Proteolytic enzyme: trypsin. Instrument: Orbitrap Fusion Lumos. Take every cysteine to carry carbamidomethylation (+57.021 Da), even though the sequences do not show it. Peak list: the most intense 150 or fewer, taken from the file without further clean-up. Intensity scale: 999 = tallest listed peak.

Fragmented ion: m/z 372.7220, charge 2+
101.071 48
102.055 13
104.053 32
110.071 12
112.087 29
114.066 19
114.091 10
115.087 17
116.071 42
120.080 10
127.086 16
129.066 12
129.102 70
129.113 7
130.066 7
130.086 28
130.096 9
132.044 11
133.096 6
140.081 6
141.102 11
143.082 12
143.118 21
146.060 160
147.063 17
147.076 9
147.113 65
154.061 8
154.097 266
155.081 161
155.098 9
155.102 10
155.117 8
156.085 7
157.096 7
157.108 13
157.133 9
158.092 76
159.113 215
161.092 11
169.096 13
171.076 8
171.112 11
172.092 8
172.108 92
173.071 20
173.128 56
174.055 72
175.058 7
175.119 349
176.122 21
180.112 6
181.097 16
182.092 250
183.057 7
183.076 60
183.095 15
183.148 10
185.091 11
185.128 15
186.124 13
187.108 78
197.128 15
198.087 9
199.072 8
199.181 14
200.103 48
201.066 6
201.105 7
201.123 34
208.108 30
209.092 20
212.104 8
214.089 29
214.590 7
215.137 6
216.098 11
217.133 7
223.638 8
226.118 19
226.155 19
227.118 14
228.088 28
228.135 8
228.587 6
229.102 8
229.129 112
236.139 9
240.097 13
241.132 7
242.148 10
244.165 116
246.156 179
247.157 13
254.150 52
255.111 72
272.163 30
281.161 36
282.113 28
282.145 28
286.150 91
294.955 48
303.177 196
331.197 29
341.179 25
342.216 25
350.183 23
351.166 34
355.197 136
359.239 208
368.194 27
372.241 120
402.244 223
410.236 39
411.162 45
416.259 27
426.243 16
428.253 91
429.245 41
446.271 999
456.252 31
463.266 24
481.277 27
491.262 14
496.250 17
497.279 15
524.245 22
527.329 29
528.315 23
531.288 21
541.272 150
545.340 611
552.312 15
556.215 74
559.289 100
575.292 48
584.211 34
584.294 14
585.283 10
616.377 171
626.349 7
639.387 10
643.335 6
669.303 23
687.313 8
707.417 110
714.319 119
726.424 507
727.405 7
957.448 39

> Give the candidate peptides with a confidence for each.
  QAVSLAR (prob. 99%)

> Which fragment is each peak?
y1 = 175.119, y2 = 246.156, y3 = 359.239, y4 = 446.271, y4^2+ = 223.638, y5 = 545.340, y6 = 616.377, b2 = 200.103, y1-H2O = 157.108, y1-NH3 = 158.092, y2-NH3 = 229.129, y3-NH3 = 342.216, y4-NH3 = 429.245, y5-H2O = 527.329, y5-NH3 = 528.315, b2-H2O = 182.092, b2-NH3 = 183.076, b3-H2O = 281.161, b3-NH3 = 282.145, b4-H2O = 368.194, b5-H2O = 481.277, b6-H2O = 552.312, a1 = 101.071, a2 = 172.108, int AV-CO = 143.118, int LA-CO = 157.133, int VS-CO = 159.113, int VS-H2O = 169.096, int AV = 171.112, int SL-CO = 173.128, int LA = 185.128, int VS = 187.108, int SL = 201.123, immonium R-NH3 = 112.087, immonium R = 129.113, y1 isotope = 176.122, b2-H2O isotope = 183.095, b2 isotope = 201.105, y2 isotope = 247.157

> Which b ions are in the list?
b2.

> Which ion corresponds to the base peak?
mz=446.271; ion=y4; description=the last 4 residues (SLAR), charge 1+

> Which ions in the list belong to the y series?
y1, y2, y3, y4, y5 and y6.

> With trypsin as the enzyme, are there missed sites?
It has none.